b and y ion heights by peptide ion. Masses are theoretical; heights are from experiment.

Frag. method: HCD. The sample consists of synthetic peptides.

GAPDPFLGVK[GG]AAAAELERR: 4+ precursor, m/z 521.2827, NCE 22
(652.022 100) <y17³⁺>, (581.328 45) <y15³⁺>, (129.066 12) <b2>, (493.773 9) <y9²⁺>, (619.671 9) <y16³⁺>
(871.489 9) <y15²⁺>, (692.886 8) <y12²⁺>, (614.841 6) <y10²⁺>, (462.260 5) <y12³⁺>, (410.230 4) <y10³⁺>
(458.254 3) <y8²⁺>, (460.263 3) <y3>, (749.428 3) <y13²⁺>, (166.114 2) <y2²⁺>, (443.253 2) <y11³⁺>
(499.955 1) <y13³⁺>, (929.003 1) <y16²⁺>

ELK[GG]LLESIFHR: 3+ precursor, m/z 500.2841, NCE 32
(459.246 100) <y3>, (659.362 72) <y5>, (788.405 49) <y6>, (572.330 29) <y4>, (312.178 24) <y2>
(175.119 18) <y1>, (901.489 18) <y7>, (330.185 12) <y5²⁺>, (230.127 11) <y3²⁺>, (628.859 10) <y9²⁺>
(356.224 9) <b5²⁺>, (451.248 9) <y7²⁺>, (485.272 8) <b3>, (286.669 7) <y4²⁺>, (598.356 7) <b4>
(1014.573 7) <y8>, (243.134 6) <b2>, (394.706 5) <y6²⁺>, (507.790 5) <y8²⁺>, (711.440 3) <b5>
(156.593 2) <y2²⁺>, (927.515 2) <b7>, (840.483 1) <b6>

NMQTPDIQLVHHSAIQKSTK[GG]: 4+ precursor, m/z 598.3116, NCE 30
(639.350 100) <y16³⁺>, (958.521 97) <y16²⁺>, (673.032 51) <y17³⁺>, (731.910 34) <y12²⁺>, (795.939 29) <y13²⁺>
(852.481 29) <y14²⁺>, (246.091 26) <b2>, (557.304 26) <y9²⁺>, (909.995 26) <y15²⁺>, (625.834 25) <y10²⁺>
(261.156 22) <y1>, (374.149 22) <b3>, (675.368 21) <y11²⁺>, (705.389 17) <y5>, (475.197 16) <b4>
(976.542 15) <y8>, (449.235 13) <y3>, (362.203 11) <y2>, (577.330 11) <y4>, (1009.045 9) <y17²⁺>
(751.364 8) <b13²⁺>, (759.399 8) <y19³⁺>, (889.510 8) <y7>, (1250.660 8) <y10>, (568.657 7) <y14³⁺>
(818.473 7) <y6>, (1113.601 7) <y9>

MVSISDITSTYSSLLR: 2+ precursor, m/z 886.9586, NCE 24
(1027.542 100) <y9>, (1342.685 61) <y12>, (926.494 52) <y8>, (1255.653 29) <y11>, (318.148 26) <b3>
(231.116 25) <b2>, (1140.626 21) <y10>, (738.414 20) <y6>, (839.462 20) <y7>, (633.291 19) <b6>
(575.351 18) <y5>, (1542.801 15) <y14>, (746.375 12) <b7>, (771.904 10) <y14²⁺>, (518.264 9) <b5>
(431.232 8) <b4>, (488.319 8) <y4>, (1455.769 8) <y13>, (175.119 7) <y1>, (847.423 7) <b8>
(288.203 6) <y2>, (401.287 4) <y3>, (671.846 2) <y12²⁺>, (821.438 2) <y15²⁺>, (934.455 1) <b9>
(1035.503 1) <b10>

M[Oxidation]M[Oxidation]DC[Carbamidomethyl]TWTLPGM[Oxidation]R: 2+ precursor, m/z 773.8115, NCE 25
(476.229 100) <y4>, (690.360 24) <y6>, (589.313 16) <y5>, (876.440 15) <y7>, (1071.394 13) <b8>
(1252.545 12) <y10>, (295.078 10) <b2>, (977.487 9) <y8>, (410.105 6) <b3>, (1137.518 6) <y9>
(671.183 5) <b5>, (857.263 5) <b6>, (379.176 4) <y3>, (570.136 4) <b4>, (958.310 4) <b7>
(175.119 2) <y1>, (1399.580 1) <y11>

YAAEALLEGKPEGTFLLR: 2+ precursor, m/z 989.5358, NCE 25
(932.520 100) <y8>, (1117.636 40) <y10>, (619.309 20) <b6>, (732.393 20) <b7>, (861.435 20) <b8>
(1359.763 20) <y12>

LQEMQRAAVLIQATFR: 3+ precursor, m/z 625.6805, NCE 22
(817.446 100) <y14²⁺>, (622.331 92) <y5>, (570.813 67) <b10²⁺>, (514.271 50) <b9²⁺>, (735.415 50) <y6>
(242.150 42) <b2>, (494.272 42) <y4>, (848.499 42) <y7>, (423.235 25) <y3>, (464.737 25) <b8²⁺>
(627.355 25) <b11²⁺>, (1027.535 25) <b9>, (1140.619 25) <b10>, (691.385 17) <b12²⁺>, (752.924 17) <y13²⁺>
(881.475 17) <y15²⁺>

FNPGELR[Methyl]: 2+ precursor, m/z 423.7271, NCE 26
(585.336 100) <y5>, (293.171 67) <y5²⁺>, (262.119 23) <b2>, (488.283 12) <y4>, (302.219 9) <y2>
(189.135 3) <y1>, (699.378 3) <y6>, (350.193 2) <y6²⁺>, (431.261 2) <y3>

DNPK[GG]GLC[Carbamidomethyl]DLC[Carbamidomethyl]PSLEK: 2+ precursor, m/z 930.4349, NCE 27
(815.900 100) <y13²⁺>, (1291.602 26) <y11>, (573.324 16) <y5>, (1121.497 11) <y9>, (733.355 6) <y6>
(872.921 6) <y14²⁺>, (1234.581 5) <y10>, (230.077 4) <b2>, (846.439 4) <y7>, (961.466 4) <y8>
(569.268 3) <b4>, (147.113 2) <y1>, (276.155 2) <y2>, (389.239 2) <y3>, (476.271 2) <y4>
(739.373 2) <b6>, (767.374 2) <y12²⁺>, (1127.515 2) <b9>, (1287.546 2) <b10>, (1533.740 2) <y12>
(899.404 1) <b7>, (1630.793 1) <y13>